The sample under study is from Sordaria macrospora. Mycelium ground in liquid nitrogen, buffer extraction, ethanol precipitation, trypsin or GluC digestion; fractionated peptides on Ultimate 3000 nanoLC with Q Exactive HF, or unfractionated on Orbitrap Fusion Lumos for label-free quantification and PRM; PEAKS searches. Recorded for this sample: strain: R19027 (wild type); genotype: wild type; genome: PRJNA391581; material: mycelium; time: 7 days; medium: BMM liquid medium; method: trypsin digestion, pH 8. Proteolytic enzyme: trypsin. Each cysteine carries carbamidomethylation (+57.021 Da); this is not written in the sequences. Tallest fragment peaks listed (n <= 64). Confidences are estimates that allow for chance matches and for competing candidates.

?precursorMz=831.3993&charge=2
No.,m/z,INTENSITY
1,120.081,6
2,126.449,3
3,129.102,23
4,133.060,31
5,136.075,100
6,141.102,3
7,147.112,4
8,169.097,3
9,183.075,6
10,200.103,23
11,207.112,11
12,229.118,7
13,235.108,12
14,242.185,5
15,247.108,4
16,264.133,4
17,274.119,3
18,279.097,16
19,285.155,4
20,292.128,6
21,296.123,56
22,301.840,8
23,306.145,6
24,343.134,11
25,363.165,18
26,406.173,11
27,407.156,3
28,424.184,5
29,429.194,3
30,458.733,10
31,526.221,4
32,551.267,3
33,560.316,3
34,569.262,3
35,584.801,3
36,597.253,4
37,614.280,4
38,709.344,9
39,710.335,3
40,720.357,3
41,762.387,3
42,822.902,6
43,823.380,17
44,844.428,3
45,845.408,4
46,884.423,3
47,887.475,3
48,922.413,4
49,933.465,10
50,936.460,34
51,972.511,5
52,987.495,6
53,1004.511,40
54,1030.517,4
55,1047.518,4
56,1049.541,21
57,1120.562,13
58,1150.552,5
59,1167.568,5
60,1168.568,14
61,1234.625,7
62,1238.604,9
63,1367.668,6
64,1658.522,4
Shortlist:
  GNLKFNSTAAYAQYN (99%)
Modifications: none; Formula: C74H108N20O24; Monoisotopic mass: 1660.7845 Da; Precursor error: -0.3 ppm; Share of listed intensity explained: 61%; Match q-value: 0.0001; Protein's organism: Sordaria macrospora; Measured neutral mass: 1660.784 Da; Order not shown by the fragments: G1-L3, K4-F5, N6-A9
Peak annotations:
y1 133.060
y2 296.123
y3 424.184
b3 285.155
b5 560.316
b9 933.465
b10 1004.511
b11 1167.568
b12 1238.604
y2-NH3 279.097
y3-H2O 406.173
y3-NH3 407.156
b8-H2O 844.428
b8-NH3 845.408
b9-NH3^2 458.733
b10-NH3 987.495
b11-NH3 1150.552
int. AQ 200.103
int. AY-CO 207.112
int. AY 235.108
int. LK 242.185
int. QY-CO 264.133
int. QY 292.128
int. AAY 306.145
int. YAQ 363.165
Imm-F 120.081
Imm-Y 136.075
Likely interfering peptide: IDEANAIINGTTDTSK, 2+, precursor 831.91. Ions: y1 147.112, b2 229.118, b4 429.194, y5 551.267, y8 823.380, y9 936.460, y10 1049.541, y12 1234.625